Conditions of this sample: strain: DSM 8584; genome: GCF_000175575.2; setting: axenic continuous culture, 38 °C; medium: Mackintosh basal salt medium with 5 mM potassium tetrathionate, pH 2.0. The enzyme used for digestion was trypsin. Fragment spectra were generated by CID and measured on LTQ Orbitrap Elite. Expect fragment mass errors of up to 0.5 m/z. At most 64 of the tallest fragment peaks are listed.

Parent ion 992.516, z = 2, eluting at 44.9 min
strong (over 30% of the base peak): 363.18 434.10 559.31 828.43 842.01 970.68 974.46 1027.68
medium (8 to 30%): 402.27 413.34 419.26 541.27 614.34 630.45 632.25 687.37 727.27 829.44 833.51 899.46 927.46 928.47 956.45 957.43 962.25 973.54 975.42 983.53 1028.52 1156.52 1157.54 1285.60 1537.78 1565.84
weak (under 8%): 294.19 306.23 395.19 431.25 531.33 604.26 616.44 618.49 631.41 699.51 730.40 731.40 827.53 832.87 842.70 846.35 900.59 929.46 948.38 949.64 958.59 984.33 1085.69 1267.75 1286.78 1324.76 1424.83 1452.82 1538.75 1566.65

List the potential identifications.
1. TAEQLREEGAAPAQIPFR (prob. 0.99)

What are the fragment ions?
419.26 y3 +PFR, 731.40 y6 +AQI, 899.46 y8 +AP, 970.68 y9 +A, 1027.68 y10 +G, 1285.60 y12 +EE, 842.01 y15²⁺ +QLR, 699.51 b6, 957.43 b8 +EE, 1085.69 b10 +GA, 1324.76 b13 +APA, 1452.82 b14 +Q, 1565.84 b15 +I, 1267.75 y12-H2O, 832.87 y15-H2O²⁺, 402.27 y3-NH3 or a4, 828.43 y7 or b7, 1156.52 b11 or y11, 1537.78 y14-NH3 or a15, 983.53 p-H2O²⁺, 900.59 y8+i, 958.59 b8+i, 1028.52 y10+i, 1286.78 y12+i, 1566.65 b15+i

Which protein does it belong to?
Glucose-6-phosphate isomerase (pgi, A0A1E7YYF4), residues 435 to 452.

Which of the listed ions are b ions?
b6, b8, b10, b13, b14 and b15.